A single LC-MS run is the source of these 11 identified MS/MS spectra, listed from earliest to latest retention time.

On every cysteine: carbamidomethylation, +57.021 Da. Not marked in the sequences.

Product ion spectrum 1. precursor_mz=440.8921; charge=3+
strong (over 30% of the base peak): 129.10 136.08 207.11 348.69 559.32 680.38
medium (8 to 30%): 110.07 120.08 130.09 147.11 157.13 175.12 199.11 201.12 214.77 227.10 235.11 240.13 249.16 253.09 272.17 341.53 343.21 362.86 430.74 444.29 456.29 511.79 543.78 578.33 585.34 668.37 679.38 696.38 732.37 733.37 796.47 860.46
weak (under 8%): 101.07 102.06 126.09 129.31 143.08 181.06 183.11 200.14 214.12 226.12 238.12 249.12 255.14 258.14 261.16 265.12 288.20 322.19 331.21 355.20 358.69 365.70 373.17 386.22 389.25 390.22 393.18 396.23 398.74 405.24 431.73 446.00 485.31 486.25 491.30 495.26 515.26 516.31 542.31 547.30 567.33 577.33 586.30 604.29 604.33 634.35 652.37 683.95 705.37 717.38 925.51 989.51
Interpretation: YAPEKM[+15.9949]ELAPR (confidence 0.99)
Calculated mass: 1319.6544 Da
Backbone bonds with an ion: 9 of 10
Protein: Succinate dehydrogenase flavoprotein subunit (NAMH_1053, B9L9Z4)
Order not shown by the fragments: Y1-A2
Assigned peaks: {"102.06": "immonium E", "136.08": "immonium Y", "175.12": "y(1)", "207.11": "a(2)", "235.11": "b(2)", "255.14": "y(2)-NH3", "272.17": "y(2)", "343.21": "y(3)", "355.20": "int(PEK)", "362.86": "y(9)^3+", "398.74": "y(7)-CH4SO^2+", "430.74": "y(7)^2+", "456.29": "y(4)", "486.25": "y(8)-H2O^2+", "495.26": "y(8)^2+", "511.79": "y(9)-CH4SO^2+", "543.78": "y(9)^2+", "567.33": "y(5)-H2O", "585.34": "y(5)", "668.37": "y(6)-CH4SO", "732.37": "y(6)", "796.47": "y(7)-CH4SO", "860.46": "y(7)", "925.51": "y(8)-CH4SO", "989.51": "y(8)"}

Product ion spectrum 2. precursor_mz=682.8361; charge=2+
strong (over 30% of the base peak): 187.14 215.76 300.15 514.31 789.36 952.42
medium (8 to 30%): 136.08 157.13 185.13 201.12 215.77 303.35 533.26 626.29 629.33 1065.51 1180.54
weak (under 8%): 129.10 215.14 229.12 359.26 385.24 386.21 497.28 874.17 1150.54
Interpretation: LADLYCDPNRK (confidence 0.99)
Calculated mass: 1363.6554 Da
Backbone bonds with an ion: 7 of 10
Protein: Periplasmic nitrate reductase (napA, B9L8L4)
Order not shown by the fragments: P8-K11
Assigned peaks: {"129.10": "y(1)-H2O", "136.08": "immonium Y", "157.13": "a(2)", "185.13": "b(2)", "201.12": "int(DL-CO)", "229.12": "int(DL)", "300.15": "b(3)", "497.28": "y(4)-NH3", "514.31": "y(4)", "533.26": "y(8)^2+", "626.29": "y(10)^2+", "629.33": "y(5)", "789.36": "y(6)", "952.42": "y(7)", "1065.51": "y(8)", "1180.54": "y(9)"}

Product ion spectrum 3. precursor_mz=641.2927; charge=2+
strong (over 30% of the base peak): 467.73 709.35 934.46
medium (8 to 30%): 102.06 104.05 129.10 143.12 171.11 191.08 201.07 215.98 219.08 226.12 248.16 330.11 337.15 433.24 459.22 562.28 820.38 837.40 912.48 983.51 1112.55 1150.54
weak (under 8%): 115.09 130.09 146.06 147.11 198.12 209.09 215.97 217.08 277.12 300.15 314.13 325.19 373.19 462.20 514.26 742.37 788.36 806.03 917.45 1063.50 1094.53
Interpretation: MSEPQFEGQTK (confidence 0.99)
Calculated mass: 1280.5707 Da
Backbone bonds with an ion: 9 of 10
Protein: DNA gyrase subunit B (gyrB, B9L737)
Order not shown by the fragments: G8-Q9
Assigned peaks: {"102.06": "immonium E", "104.05": "immonium M", "129.10": "y(1)-H2O", "130.09": "y(1)-NH3", "147.11": "y(1)", "191.08": "a(2)", "198.12": "int(PQ-CO)", "201.07": "b(2)-H2O", "217.08": "int(SE)", "219.08": "b(2)", "226.12": "int(PQ)", "248.16": "y(2)", "277.12": "int(FE)", "314.13": "int(SEP)", "330.11": "b(3)-H2O", "373.19": "int(PQF)", "433.24": "y(4)", "459.22": "y(8)-NH3^2+", "462.20": "int(QFEG)", "467.73": "y(8)^2+", "562.28": "y(5)", "709.35": "y(6)", "820.38": "y(7)-NH3", "837.40": "y(7)", "934.46": "y(8)", "1063.50": "y(9)", "1150.54": "y(10)"}

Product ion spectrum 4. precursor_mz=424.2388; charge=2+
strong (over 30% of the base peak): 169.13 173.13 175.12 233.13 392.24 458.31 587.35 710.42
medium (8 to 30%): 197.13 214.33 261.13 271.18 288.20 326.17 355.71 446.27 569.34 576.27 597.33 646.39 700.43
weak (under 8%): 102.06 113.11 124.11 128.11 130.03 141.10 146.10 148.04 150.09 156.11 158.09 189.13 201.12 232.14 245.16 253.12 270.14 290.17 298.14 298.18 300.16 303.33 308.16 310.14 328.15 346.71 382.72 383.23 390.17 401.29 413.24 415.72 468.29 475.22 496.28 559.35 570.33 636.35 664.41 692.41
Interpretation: M[+15.9949]LEGIIR (confidence 0.99)
Calculated mass: 846.4633 Da
Backbone bonds with an ion: 6 of 6
Protein: Large ribosomal subunit protein bL25 (rplY, B9LA47)
Order not shown by the fragments: none
Assigned peaks: {"102.06": "immonium E", "158.09": "y(1)-NH3", "175.12": "y(1)", "197.13": "b(2)-CH4SO", "233.13": "a(2)", "261.13": "b(2)", "271.18": "y(2)-NH3", "288.20": "y(2)", "300.16": "int(LEG)", "326.17": "b(3)-CH4SO", "390.17": "b(3)", "392.24": "parent-CH4SO^2+", "401.29": "y(3)", "413.24": "int(LEGI)", "415.72": "parent-NH3^2+", "458.31": "y(4)", "496.28": "b(5)-CH4SO", "569.34": "y(5)-H2O", "587.35": "y(5)", "700.43": "y(6)"}

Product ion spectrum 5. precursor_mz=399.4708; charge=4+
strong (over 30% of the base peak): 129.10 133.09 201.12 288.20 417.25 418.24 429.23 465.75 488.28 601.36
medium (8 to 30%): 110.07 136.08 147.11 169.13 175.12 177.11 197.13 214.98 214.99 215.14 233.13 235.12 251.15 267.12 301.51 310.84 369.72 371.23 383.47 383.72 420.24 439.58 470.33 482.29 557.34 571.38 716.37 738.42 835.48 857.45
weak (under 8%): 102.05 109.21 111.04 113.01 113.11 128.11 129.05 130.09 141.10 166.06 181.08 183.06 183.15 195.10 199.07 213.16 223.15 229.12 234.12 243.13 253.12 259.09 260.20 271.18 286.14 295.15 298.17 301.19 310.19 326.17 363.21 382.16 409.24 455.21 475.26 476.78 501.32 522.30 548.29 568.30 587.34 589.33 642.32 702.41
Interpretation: M[+15.9949]LEEIKPHIAELR (confidence 0.99)
Calculated mass: 1593.8549 Da
Backbone bonds with an ion: 8 of 12
Protein: Sec-independent protein translocase protein TatC (tatC, B9LA52)
Order not shown by the fragments: M1-I5
Assigned peaks: {"102.05": "immonium E", "110.07": "immonium H", "175.12": "y(1)", "197.13": "b(2)-CH4SO", "233.13": "a(2)", "271.18": "y(2)-NH3", "288.20": "y(2)", "301.19": "y(5)^2+", "326.17": "b(3)-CH4SO", "363.21": "int(KPH)", "369.72": "y(6)^2+", "371.23": "int(EIK)", "383.47": "parent-CH4SO^4+", "383.72": "parent-CH4SO^4+ iso1", "409.24": "y(7)-H2O^2+", "417.25": "y(3)", "418.24": "y(7)^2+", "429.23": "b(7)^2+", "455.21": "b(4)-CH4SO", "482.29": "y(8)^2+", "488.28": "y(4)", "568.30": "b(5)-CH4SO", "601.36": "y(5)", "738.42": "y(6)", "835.48": "y(7)", "857.45": "b(7)"}

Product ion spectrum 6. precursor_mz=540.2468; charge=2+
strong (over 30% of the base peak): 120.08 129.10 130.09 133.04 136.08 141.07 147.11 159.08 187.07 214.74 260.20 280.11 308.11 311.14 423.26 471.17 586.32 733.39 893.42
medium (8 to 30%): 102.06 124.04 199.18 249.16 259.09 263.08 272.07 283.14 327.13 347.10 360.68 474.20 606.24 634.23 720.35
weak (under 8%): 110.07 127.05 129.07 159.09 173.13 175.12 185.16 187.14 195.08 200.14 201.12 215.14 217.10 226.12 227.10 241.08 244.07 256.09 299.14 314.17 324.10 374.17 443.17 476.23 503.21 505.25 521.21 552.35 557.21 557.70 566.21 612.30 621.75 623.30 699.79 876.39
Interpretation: GECFYYLK (confidence 0.99)
Calculated mass: 1078.4794 Da
Backbone bonds with an ion: 6 of 7
Protein: Ech Hydrogenase, Subunit (NAMH_0634, B9L8U2)
Order not shown by the fragments: G1-E2
Assigned peaks: {"102.06": "immonium E", "120.08": "immonium F", "129.10": "y(1)-H2O", "130.09": "y(1)-NH3", "133.04": "immonium C(cam)", "136.08": "immonium Y", "147.11": "y(1)", "159.08": "a(2)", "187.07": "b(2)", "260.20": "y(2)", "280.11": "int(CF-CO)", "283.14": "int(FY-CO)", "299.14": "int(YY-CO)", "308.11": "int(CF)", "311.14": "int(FY)", "327.13": "int(YY)", "347.10": "b(3)", "423.26": "y(3)", "471.17": "int(CFY)", "474.20": "int(FYY)", "586.32": "y(4)", "634.23": "int(CFYY)", "733.39": "y(5)", "876.39": "y(6)-NH3", "893.42": "y(6)"}

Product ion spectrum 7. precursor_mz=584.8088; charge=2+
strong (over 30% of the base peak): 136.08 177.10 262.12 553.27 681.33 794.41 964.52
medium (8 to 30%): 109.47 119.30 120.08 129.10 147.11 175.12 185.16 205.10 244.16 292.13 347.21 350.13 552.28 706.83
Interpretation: GFGLLQSYQR (confidence 0.99)
Calculated mass: 1167.6037 Da
Backbone bonds with an ion: 6 of 9
Protein: Selenocysteine-specific elongation factor (selB, B9L5T0)
Order not shown by the fragments: G1-F2, S7-Q9
Assigned peaks: {"120.08": "immonium F", "136.08": "immonium Y", "175.12": "y(1)", "177.10": "a(2)", "205.10": "b(2)", "262.12": "b(3)", "292.13": "int(YQ)", "553.27": "y(4)", "681.33": "y(5)", "794.41": "y(6)", "964.52": "y(8)"}

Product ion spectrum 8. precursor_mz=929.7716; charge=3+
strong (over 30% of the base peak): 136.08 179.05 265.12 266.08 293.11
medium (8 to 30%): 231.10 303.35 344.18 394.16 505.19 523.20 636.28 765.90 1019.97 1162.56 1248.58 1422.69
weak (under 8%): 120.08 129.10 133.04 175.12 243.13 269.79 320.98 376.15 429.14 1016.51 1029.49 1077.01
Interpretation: YETEIIPVEGRPHPYEFITSYSC (confidence 0.90)
Calculated mass: 2786.2898 Da
Backbone bonds with an ion: 9 of 22
Protein: Glutamine synthetase (glnA, B9L8G1)
Order not shown by the fragments: Y1-E2, P7-F17, I18-S20
Assigned peaks: {"120.08": "immonium F", "133.04": "immonium C(cam)", "136.08": "immonium Y", "179.05": "y(1)", "231.10": "int(ET)", "243.13": "int(EI)", "265.12": "a(2)", "266.08": "y(2)", "293.11": "b(2)", "344.18": "int(TEI)", "376.15": "b(3)-H2O", "394.16": "b(3)", "429.14": "y(3)", "505.19": "b(4)-H2O", "523.20": "b(4)", "636.28": "b(5)", "1019.97": "y(17)^2+", "1029.49": "b(17)^2+"}

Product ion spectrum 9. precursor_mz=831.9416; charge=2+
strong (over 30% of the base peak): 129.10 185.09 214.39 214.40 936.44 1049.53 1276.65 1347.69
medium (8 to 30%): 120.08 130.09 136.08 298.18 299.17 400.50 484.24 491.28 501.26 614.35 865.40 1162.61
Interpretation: TTLANIIASEMGSNLK (confidence 0.90)
Calculated mass: 1661.8658 Da
Backbone bonds with an ion: 6 of 15
Protein: Holliday junction branch migration complex subunit RuvB (ruvB, B9L8Y6)
Order not shown by the fragments: T1-L3, S9-K16
Assigned peaks: {"129.10": "y(1)-H2O", "130.09": "y(1)-NH3", "185.09": "b(2)-H2O", "298.18": "b(3)-H2O", "299.17": "int(LAN)", "484.24": "b(5)-NH3", "501.26": "b(5)", "614.35": "b(6)", "865.40": "y(8)", "936.44": "y(9)", "1049.53": "y(10)", "1162.61": "y(11)", "1276.65": "y(12)", "1347.69": "y(13)"}

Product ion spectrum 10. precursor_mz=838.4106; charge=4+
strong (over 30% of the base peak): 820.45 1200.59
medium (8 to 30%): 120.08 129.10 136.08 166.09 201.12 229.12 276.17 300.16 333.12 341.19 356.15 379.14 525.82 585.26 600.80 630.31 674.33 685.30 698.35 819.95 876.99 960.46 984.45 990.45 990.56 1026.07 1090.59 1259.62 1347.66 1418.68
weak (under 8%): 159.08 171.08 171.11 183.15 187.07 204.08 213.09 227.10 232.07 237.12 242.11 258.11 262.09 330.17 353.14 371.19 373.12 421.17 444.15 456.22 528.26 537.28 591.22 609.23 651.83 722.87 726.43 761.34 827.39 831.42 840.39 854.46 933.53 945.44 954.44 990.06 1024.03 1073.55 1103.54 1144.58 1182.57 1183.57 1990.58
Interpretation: FKPEETVEIADLAVETCAFPLYEIEDGHK (confidence 0.99)
Calculated mass: 3349.6064 Da
Backbone bonds with an ion: 18 of 28
Protein: PorB subunit of pyruvate:flavodoxin oxidoreductase (NAMH_0243, B9L7Q9)
Order not shown by the fragments: F1-K2, P3-V7, L12-A13, V14-E15, T16-C17, G27-K29
Assigned peaks: {"120.08": "immonium F", "129.10": "y(1)-H2O", "136.08": "immonium Y", "159.08": "int(AD-CO)", "171.11": "int(AV)", "187.07": "int(AD)", "201.12": "int(TV)", "204.08": "int(CA-CO)", "227.10": "int(PE)", "229.12": "int(VE)", "232.07": "int(CA)", "262.09": "int(TC)", "276.17": "b(2)", "300.16": "int(IAD)", "330.17": "int(ETV)", "333.12": "int(TCA)", "341.19": "y(3)", "356.15": "int(PEE)", "371.19": "int(ADLA)", "379.14": "int(CAF)", "456.22": "y(4)", "537.28": "b(9)^2+", "585.26": "y(5)", "600.80": "y(10)^2+", "630.31": "b(11)^2+", "674.33": "y(11)^2+", "685.30": "int(PEETVE)", "698.35": "y(6)", "827.39": "y(7)", "831.42": "b(7)", "840.39": "y(14)^2+", "945.44": "y(16)-H2O^2+", "954.44": "y(16)^2+", "960.46": "b(8)", "990.45": "y(8)", "1073.55": "b(9)", "1103.54": "y(9)", "1144.58": "b(10)", "1182.57": "y(10)-H2O", "1183.57": "y(10)-NH3", "1200.59": "y(10)", "1259.62": "b(11)", "1347.66": "y(11)", "1418.68": "y(12)"}

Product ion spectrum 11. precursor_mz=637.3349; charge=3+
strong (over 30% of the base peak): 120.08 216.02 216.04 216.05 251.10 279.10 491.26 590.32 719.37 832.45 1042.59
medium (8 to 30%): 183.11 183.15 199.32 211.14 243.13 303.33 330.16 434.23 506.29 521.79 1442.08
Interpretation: DYLTDLFPIIEVGTSAR (confidence 0.90)
Calculated mass: 1908.9833 Da
Backbone bonds with an ion: 7 of 16
Protein: Isocitrate dehydrogenase [NADP] (NAMH_1235, B9L5J0)
Order not shown by the fragments: D1-Y2, L3-F7, P8-I9, T14-R17
Assigned peaks: {"120.08": "immonium F", "183.15": "int(PI-CO)", "211.14": "int(PI)", "243.13": "int(IE)", "251.10": "a(2)", "279.10": "b(2)", "330.16": "int(LTD)", "434.23": "y(4)", "491.26": "y(5)", "521.79": "y(10)^2+", "590.32": "y(6)", "719.37": "y(7)", "832.45": "y(8)", "1042.59": "y(10)"}

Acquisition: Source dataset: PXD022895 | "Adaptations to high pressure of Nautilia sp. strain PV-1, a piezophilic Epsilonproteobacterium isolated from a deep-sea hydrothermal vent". In terms of species, the sample is from Nautilia sp. PV-1. Cells lysed in Laemmli buffer with sonication and urea, SDS-PAGE gel bands trypsin-digested, peptides desalted on a precolumn and separated on a 75 µm nano column; label-free spectral counting on Q Exactive HF with nanoelectrospray. Experimental condition: strain: PV-1; material: cells; genome: NZ_CP026530. The digest was prepared with trypsin. The instrument in this experiment was Q Exactive HF.